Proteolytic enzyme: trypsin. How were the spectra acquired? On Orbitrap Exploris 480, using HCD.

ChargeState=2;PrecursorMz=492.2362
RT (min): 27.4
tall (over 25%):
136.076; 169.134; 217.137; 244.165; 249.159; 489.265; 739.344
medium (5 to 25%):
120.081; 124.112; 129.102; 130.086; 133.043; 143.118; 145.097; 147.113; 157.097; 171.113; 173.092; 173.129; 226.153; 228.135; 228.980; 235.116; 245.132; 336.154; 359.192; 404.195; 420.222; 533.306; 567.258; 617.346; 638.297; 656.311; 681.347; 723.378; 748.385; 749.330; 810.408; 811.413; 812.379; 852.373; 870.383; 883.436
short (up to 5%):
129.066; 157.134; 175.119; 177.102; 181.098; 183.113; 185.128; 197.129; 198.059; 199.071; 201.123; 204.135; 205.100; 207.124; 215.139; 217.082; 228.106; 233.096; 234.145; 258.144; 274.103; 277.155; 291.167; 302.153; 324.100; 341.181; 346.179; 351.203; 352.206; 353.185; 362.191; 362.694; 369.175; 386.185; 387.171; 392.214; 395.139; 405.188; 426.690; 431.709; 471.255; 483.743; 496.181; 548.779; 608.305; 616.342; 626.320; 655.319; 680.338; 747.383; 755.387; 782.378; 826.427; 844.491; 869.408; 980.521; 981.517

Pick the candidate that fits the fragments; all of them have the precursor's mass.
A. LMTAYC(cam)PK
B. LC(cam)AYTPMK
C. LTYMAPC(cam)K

A, namely LMTAYC(cam)PK. Matches among the b and y ions: 9 for A, 2 for B and 4 for C.

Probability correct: 0.99
Annotated peaks:
- y(1)-H2O, 129.10
- y(1)-NH3, 130.09
- imm. C(cam), 133.04
- imm. Y, 136.08
- y(1), 147.11
- a(2), 217.14
- y(2)-H2O, 226.15
- y(2), 244.17
- b(2), 245.13
- internal TAY, 336.15
- b(3), 346.18
- y(3)-H2O, 386.19
- y(3)-NH3, 387.17
- internal AYC(cam), 395.14
- y(3), 404.20
- y(7)-H2O++, 426.69
- internal TAYC(cam), 496.18
- y(4), 567.26
- y(5), 638.30
- y(6), 739.34
- y(7)-H2O, 852.37
- y(7), 870.38